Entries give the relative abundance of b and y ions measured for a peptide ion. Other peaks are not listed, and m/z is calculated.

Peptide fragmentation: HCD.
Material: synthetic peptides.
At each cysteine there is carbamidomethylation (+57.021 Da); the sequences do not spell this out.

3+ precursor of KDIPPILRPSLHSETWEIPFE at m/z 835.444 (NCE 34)
1057.076 8% (b18^2); 1000.534 20% (b17^2); 936.012 6% (b16^2); 933.588 1% (b8); 842.973 7% (b15^2); 792.449 5% (b14^2); 777.487 1% (b7); 727.928 2% (b13^2); 684.411 3% (b12^2); 664.403 1% (b6);
505.266 4% (y4); 454.266 3% (b4); 392.182 100% (y3); 357.213 18% (b3); 295.129 48% (y2); 244.129 10% (b2); 148.060 8% (y1)

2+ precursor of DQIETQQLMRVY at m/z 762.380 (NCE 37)
1280.667 18% (y10); 1243.610 2% (b10); 1167.583 40% (y9); 1038.540 35% (y8); 937.492 17% (y7); 843.384 1% (b7); 809.434 18% (y6); 681.375 15% (y5); 587.267 1% (b5); 568.291 18% (y4);
486.219 3% (b4); 437.251 17% (y3); 357.177 11% (b3); 281.150 2% (y2); 244.093 100% (b2); 182.081 2% (y1)

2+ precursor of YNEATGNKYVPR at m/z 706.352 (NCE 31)
1237.585 21% (b11); 1140.532 16% (b10); 1134.590 47% (y10); 1041.464 10% (b9); 1005.548 75% (y9); 934.510 100% (y8); 833.463 72% (y7); 776.441 12% (y6); 662.398 23% (y5); 624.820 79% (y11^2);
567.799 39% (y10^2); 534.303 35% (y4); 503.277 29% (y9^2); 467.759 11% (y8^2); 407.156 44% (b3); 371.240 32% (y3); 278.114 66% (b2); 272.172 70% (y2); 175.119 48% (y1)

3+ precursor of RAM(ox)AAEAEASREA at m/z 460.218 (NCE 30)
862.390 15% (y8); 846.377 12% (b8); 733.348 33% (y7); 717.335 31% (b7); 662.310 48% (y6); 646.298 68% (b6); 645.299 8% (b12^2); 533.268 100% (y5); 517.255 46% (b5); 462.231 52% (y4);
446.218 57% (b4); 375.181 20% (b3); 359.171 3% (b7^2); 323.652 5% (b6^2); 267.138 4% (y5^2); 259.131 14% (b5^2); 223.613 6% (b4^2); 188.094 12% (b3^2)

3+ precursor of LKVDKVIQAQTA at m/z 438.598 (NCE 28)
995.625 13% (b9); 924.588 13% (b8); 796.529 15% (b7); 683.445 29% (b6); 612.869 13% (b11^2); 584.377 18% (b5); 562.345 51% (b10^2); 498.316 67% (b9^2); 462.797 30% (b8^2); 456.282 26% (b4);
398.768 17% (b7^2); 342.226 14% (b6^2); 341.255 20% (b3); 292.692 2% (b5^2); 242.186 70% (b2); 191.103 100% (y2)

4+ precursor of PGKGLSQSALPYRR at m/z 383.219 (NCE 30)
688.394 1% (y12^2); 624.346 26% (y11^2); 595.836 3% (y10^2); 591.336 8% (y4); 540.314 4% (b6); 539.294 20% (y9^2); 495.778 24% (y8^2); 478.272 12% (y13^3); 459.265 3% (y12^3); 453.282 3% (b5);
431.748 100% (y7^2); 388.232 23% (y6^2); 378.206 1% (b8^2); 352.714 12% (y5^2); 340.198 6% (b4); 334.690 1% (b7^2); 296.172 22% (y4^2); 288.168 2% (y7^3); 283.176 5% (b3); 270.661 2% (b6^2);
227.145 3% (b5^2); 175.119 15% (y1); 155.081 2% (b2)

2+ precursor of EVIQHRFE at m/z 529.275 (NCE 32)
928.500 4% (y7); 829.432 86% (y6); 763.421 2% (b6); 716.347 96% (y5); 588.289 100% (y4); 464.754 11% (y7^2); 455.748 10% (b7^2); 451.230 29% (y3); 415.219 36% (y6^2); 382.214 6% (b6^2);
358.677 9% (y5^2); 342.202 5% (b3); 295.129 4% (y2); 294.648 7% (y4^2); 229.118 44% (b2); 148.060 2% (y1)

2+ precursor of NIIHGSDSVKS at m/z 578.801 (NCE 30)
929.469 55% (y9); 923.458 52% (b9); 824.390 39% (b8); 816.385 100% (y8); 737.358 20% (b7); 679.326 53% (y7); 622.331 9% (b6); 535.299 15% (b5); 526.280 7% (b10^2); 521.780 9% (y10^2);
478.277 29% (b4); 465.238 56% (y9^2); 420.245 11% (y4); 408.696 40% (y8^2); 341.218 21% (b3); 234.145 66% (y2); 228.134 88% (b2); 106.050 4% (y1)

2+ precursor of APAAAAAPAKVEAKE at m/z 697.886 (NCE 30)
1226.674 19% (y13); 1155.637 15% (y12); 1119.616 15% (b13); 1084.600 38% (y11); 1048.579 18% (b12); 1013.563 51% (y10); 942.525 45% (y9); 919.536 6% (b11); 871.488 100% (y8); 820.468 2% (b10);
774.436 3% (y7); 703.398 5% (y6); 692.373 3% (b9); 662.367 46% (y14^2); 624.359 22% (b14^2); 621.336 2% (b8); 613.841 8% (y13^2); 578.322 14% (y12^2); 575.304 8% (y5); 560.311 3% (b13^2);
542.803 6% (y11^2); 524.793 2% (b12^2); 524.283 59% (b7); 507.285 3% (y10^2); 476.235 9% (y4); 471.766 2% (y9^2); 453.246 78% (b6); 436.248 3% (y8^2); 382.208 78% (b5); 347.193 25% (y3);
311.171 96% (b4); 276.155 26% (y2); 240.134 76% (b3); 169.097 40% (b2); 148.060 1% (y1)

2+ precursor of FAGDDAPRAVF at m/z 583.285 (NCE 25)
1018.495 13% (y10); 1000.485 6% (b10); 947.458 63% (y9); 901.416 3% (b9); 890.437 6% (y8); 775.410 15% (y7); 660.383 15% (y6); 589.346 32% (y5); 577.225 5% (b6); 509.751 5% (y10^2);
506.188 8% (b5); 500.746 22% (b10^2); 474.233 2% (y9^2); 451.212 14% (b9^2); 391.161 15% (b4); 276.134 14% (b3); 265.155 4% (y2); 219.113 100% (b2); 166.086 22% (y1)

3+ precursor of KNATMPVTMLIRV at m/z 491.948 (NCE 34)
974.480 4% (b9); 928.565 6% (y8); 843.439 9% (b8); 831.512 10% (y7); 742.392 15% (b7); 732.444 90% (y6); 631.396 38% (y5); 546.270 100% (b5); 500.355 54% (y4); 415.230 12% (b4);
387.271 37% (y3); 322.165 5% (b6^2); 314.182 4% (b3); 274.187 5% (y2); 118.086 24% (y1)

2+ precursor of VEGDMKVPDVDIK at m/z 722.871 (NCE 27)
1298.630 14% (b12); 1216.624 20% (y11); 1185.546 68% (b11); 1070.519 9% (b10); 1044.576 21% (y9); 971.450 30% (b9); 913.535 23% (y8); 785.440 43% (y7); 759.371 95% (b7); 686.372 100% (y6);
673.337 32% (y12^2); 660.302 23% (b6); 608.816 64% (y11^2); 593.276 12% (b11^2); 589.319 2% (y5); 580.305 5% (y10^2); 532.207 14% (b5); 522.792 12% (y9^2); 474.292 39% (y4); 401.167 21% (b4);
375.224 12% (y3); 286.140 2% (b3); 260.197 100% (y2); 229.118 25% (b2); 147.113 34% (y1)

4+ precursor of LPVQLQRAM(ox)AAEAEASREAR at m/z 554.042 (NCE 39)
798.414 7% (b15^2); 700.692 12% (y19^3); 689.823 5% (y13^2); 689.369 5% (y6); 680.349 15% (b19^3); 668.341 49% (y18^3); 656.670 5% (b18^3); 654.304 5% (y12^2); 635.318 83% (y17^3); 618.332 7% (y5);
592.632 32% (y16^3); 580.786 34% (y11^2); 554.937 15% (y15^3); 545.268 17% (y10^2); 512.251 7% (y14^3); 509.749 12% (y9^2); 445.228 66% (y8^2); 438.271 7% (b4); 409.709 2% (y7^2); 375.199 7% (y3);
345.188 56% (y6^2); 310.213 5% (b3); 309.670 2% (y5^2); 246.156 100% (y2); 211.144 37% (b2); 175.119 34% (y1)